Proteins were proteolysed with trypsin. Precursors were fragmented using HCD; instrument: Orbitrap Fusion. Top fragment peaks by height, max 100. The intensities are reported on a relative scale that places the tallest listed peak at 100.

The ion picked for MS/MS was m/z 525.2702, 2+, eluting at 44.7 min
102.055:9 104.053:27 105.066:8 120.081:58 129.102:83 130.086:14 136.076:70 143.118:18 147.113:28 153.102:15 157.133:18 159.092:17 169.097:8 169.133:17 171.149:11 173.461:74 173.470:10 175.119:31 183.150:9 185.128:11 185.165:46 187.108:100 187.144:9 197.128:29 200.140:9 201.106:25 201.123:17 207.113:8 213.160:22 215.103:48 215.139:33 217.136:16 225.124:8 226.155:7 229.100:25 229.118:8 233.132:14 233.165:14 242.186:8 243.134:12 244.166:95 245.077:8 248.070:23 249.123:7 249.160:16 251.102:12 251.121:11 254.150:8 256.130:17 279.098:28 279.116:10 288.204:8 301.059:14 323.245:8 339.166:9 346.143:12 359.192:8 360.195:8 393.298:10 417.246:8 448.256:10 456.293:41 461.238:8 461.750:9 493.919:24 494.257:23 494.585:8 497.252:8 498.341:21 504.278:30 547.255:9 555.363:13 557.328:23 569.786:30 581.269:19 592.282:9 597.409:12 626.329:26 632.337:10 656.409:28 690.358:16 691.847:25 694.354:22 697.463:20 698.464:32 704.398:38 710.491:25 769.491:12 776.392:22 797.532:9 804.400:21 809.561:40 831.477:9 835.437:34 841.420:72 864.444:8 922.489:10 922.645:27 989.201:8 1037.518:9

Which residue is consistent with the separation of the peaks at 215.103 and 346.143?
Here the gap is 131.040, a match for methionine (M) with its residue mass of 131.040.

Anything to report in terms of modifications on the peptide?
The answer is no.

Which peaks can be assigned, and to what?
a2 (187.108) | y2 (244.166) | y1-H2O (129.102) | imm F (120.081) | b2 (215.103) | y6 (704.398) | y7 (835.437) | y1 (147.113) | imm M (104.053) | y5 (557.328) | y1-NH3 (130.086) | b3 (346.143) | b5 (592.282) | y3 (359.192) | internal FVVD (461.238) | y2-H2O (226.155)

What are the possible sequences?
DVMFVVDPK
Probability correct: 0.99

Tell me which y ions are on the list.
y1, y2, y3, y5, y6 and y7.